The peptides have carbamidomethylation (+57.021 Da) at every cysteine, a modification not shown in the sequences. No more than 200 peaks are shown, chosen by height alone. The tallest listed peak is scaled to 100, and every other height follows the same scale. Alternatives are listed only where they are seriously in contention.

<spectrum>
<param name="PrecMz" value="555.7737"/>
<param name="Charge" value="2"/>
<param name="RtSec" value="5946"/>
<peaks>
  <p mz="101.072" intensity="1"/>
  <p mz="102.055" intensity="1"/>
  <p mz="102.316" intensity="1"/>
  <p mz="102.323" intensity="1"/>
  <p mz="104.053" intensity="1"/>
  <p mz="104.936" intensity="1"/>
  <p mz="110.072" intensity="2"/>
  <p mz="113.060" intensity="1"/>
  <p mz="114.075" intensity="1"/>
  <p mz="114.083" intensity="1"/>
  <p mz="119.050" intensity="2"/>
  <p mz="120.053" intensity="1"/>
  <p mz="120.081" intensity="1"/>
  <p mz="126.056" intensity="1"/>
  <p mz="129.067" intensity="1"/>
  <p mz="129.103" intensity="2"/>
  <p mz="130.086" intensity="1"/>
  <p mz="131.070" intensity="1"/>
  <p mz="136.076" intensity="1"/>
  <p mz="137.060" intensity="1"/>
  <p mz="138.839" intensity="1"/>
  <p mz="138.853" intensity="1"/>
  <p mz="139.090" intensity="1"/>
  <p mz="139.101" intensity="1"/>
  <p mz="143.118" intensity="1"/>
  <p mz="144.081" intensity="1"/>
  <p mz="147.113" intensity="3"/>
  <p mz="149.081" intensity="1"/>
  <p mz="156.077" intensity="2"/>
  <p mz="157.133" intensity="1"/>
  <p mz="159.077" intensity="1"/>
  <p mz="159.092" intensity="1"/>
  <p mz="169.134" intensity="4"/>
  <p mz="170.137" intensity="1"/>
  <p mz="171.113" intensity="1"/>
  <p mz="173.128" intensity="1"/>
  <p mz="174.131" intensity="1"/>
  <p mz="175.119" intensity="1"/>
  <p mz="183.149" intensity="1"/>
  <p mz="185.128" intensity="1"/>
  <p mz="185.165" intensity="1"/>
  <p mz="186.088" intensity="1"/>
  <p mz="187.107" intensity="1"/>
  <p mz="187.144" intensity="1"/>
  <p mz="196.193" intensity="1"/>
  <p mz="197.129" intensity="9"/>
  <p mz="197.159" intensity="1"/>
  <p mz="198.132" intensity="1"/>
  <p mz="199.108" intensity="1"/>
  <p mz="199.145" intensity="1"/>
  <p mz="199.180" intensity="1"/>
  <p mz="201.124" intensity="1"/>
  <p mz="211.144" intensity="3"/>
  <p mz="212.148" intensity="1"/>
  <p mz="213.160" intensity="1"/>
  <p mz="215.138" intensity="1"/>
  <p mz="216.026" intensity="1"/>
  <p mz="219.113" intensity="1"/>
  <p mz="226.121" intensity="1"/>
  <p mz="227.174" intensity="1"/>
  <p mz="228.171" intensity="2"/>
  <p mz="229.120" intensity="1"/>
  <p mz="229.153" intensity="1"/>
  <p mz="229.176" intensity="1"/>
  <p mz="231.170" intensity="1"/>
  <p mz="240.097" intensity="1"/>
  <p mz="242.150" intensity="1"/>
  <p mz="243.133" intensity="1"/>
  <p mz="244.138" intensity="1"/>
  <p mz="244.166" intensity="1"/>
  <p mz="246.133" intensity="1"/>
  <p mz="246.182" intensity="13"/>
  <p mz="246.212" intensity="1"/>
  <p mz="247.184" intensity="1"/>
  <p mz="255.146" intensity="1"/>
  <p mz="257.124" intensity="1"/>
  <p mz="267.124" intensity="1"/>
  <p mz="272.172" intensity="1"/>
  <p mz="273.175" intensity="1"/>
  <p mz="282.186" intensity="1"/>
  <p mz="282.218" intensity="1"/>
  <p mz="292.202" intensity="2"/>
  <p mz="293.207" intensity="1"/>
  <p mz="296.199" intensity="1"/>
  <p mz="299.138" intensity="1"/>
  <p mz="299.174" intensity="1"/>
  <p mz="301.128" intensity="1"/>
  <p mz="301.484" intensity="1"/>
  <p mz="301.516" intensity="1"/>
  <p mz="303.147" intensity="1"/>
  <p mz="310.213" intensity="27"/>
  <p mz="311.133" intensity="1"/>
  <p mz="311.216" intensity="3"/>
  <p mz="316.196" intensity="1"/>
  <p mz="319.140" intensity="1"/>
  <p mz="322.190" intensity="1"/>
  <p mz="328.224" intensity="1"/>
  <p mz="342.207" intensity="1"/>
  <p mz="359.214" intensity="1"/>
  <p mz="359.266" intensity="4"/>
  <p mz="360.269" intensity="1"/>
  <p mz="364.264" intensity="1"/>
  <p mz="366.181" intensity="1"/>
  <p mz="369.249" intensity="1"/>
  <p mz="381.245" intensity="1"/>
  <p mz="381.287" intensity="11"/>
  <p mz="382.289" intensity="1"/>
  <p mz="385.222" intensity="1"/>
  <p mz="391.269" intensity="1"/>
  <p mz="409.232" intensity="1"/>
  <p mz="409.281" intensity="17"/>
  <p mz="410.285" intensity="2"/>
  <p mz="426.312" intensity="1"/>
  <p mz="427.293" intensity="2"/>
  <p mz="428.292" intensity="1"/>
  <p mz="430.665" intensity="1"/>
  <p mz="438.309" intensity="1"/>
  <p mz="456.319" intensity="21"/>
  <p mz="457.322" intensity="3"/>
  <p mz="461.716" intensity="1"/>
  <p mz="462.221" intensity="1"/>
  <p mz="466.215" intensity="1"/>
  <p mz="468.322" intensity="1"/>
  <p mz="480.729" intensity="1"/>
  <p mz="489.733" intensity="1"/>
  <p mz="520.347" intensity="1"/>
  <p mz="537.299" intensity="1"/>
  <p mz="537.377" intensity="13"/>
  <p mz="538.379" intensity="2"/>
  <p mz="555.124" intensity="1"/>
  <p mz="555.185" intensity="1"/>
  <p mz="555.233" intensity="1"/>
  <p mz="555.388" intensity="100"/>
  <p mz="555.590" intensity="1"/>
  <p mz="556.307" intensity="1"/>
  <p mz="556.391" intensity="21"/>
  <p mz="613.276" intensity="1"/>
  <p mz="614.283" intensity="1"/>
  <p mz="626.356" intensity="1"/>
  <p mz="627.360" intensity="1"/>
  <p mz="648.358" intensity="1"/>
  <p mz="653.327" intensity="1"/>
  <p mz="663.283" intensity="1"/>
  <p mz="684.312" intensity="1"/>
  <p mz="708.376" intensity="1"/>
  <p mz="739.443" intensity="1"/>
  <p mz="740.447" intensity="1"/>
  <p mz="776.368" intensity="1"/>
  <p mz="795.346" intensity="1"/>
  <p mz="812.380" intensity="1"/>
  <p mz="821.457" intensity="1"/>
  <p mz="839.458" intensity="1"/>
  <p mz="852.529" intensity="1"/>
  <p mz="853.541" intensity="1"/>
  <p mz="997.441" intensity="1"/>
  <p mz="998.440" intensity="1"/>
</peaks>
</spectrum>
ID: LGQQAFFYH - 0.85
Modified residues: none
Formula: C54H71N13O13
Error: +3.1 ppm
Share of listed intensity explained: 3%
Order not shown by the fragments: L1-G2
Peak identities: 156.077 y(1); 110.072 immonium H; 120.081 immonium F; 136.076 immonium Y; 101.072 immonium Q; 319.140 y(2); 684.312 y(5); 171.113 b(2); 613.276 y(4); 795.346 y(6)-NH3; 143.118 a(2); 812.380 y(6); 299.174 b(3); 614.283 y(4) isotope; 301.128 y(2)-H2O

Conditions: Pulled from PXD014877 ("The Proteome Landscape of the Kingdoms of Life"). A survey of the proteomes of about 100 taxonomically diverse organisms from all kingdoms of life (bacteria, archaea, protists, fungi, plants, animals), measured with one standardized workflow using a microstructured chromatography column. Eukaryotic digests were split into 8 high-pH reversed-phase fractions, while prokaryotes were measured as single runs. The data are used to compare proteome composition across species and to train peptide property prediction. Automated in-StageTip (PreOmics iST) lysis, reduction and alkylation at 95 °C, trypsin/LysC digestion; eukaryotic peptides fractionated into 8 high-pH reversed-phase fractions; nanoLC on uPAC micropillar columns, label-free DDA on Q Exactive HF-X. Experimental condition: organism: Gallus gallus; fraction: high-pH fraction 7. Protease: trypsin. Fragmentation used: HCD.